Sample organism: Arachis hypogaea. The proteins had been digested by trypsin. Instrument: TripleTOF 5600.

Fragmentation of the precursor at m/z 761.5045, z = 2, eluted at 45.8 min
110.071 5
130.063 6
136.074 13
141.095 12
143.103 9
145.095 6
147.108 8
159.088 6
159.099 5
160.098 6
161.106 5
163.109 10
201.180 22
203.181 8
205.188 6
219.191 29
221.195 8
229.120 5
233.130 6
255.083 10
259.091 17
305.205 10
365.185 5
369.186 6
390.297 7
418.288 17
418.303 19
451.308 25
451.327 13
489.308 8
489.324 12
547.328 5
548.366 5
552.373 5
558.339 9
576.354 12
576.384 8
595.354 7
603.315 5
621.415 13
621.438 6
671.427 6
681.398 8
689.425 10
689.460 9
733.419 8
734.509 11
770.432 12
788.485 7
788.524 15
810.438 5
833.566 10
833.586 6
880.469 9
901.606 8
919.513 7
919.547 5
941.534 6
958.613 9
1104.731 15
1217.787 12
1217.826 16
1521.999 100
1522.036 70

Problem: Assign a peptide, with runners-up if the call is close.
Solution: [+304.2054]-LASIVLGIK[+304.2054] (0.99)

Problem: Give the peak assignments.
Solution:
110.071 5 unassigned
130.063 6 unassigned
136.074 13 unassigned
141.095 12 unassigned
143.103 9 unassigned
145.095 6 unassigned
147.108 8 unassigned
159.088 6 unassigned
159.099 5 unassigned
160.098 6 unassigned
161.106 5 unassigned
163.109 10 unassigned
201.180 22 unassigned
203.181 8 unassigned
205.188 6 unassigned
219.191 29 unassigned
221.195 8 unassigned
229.120 5 unassigned
233.130 6 unassigned
255.083 10 unassigned
259.091 17 unassigned
305.205 10 unassigned
365.185 5 unassigned
369.186 6 unassigned
390.297 7 a1
418.288 17 unassigned
418.303 19 b1
451.308 25 unassigned
451.327 13 y1
489.308 8 unassigned
489.324 12 b2
547.328 5 unassigned
548.366 5 a3
552.373 5 unassigned
558.339 9 unassigned
576.354 12 unassigned
576.384 8 unassigned
595.354 7 unassigned
603.315 5 unassigned
621.415 13 y3
621.438 6 unassigned
671.427 6 b4-H2O
681.398 8 unassigned
689.425 10 unassigned
689.460 9 b4
733.419 8 unassigned
734.509 11 y4
770.432 12 unassigned
788.485 7 unassigned
788.524 15 b5
810.438 5 unassigned
833.566 10 unassigned
833.586 6 y5
880.469 9 unassigned
901.606 8 b6
919.513 7 unassigned
919.547 5 unassigned
941.534 6 unassigned
958.613 9 b7
1104.731 15 y8
1217.787 12 unassigned
1217.826 16 unassigned
1521.999 100 unassigned
1522.036 70 p

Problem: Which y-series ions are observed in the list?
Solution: y1, y3, y4, y5 and y8.

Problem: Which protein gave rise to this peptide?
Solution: Galactokinase (Ahy_A01g001101, A0A445EM30), residues 272 to 280; it is shared, with other genes numbering 1.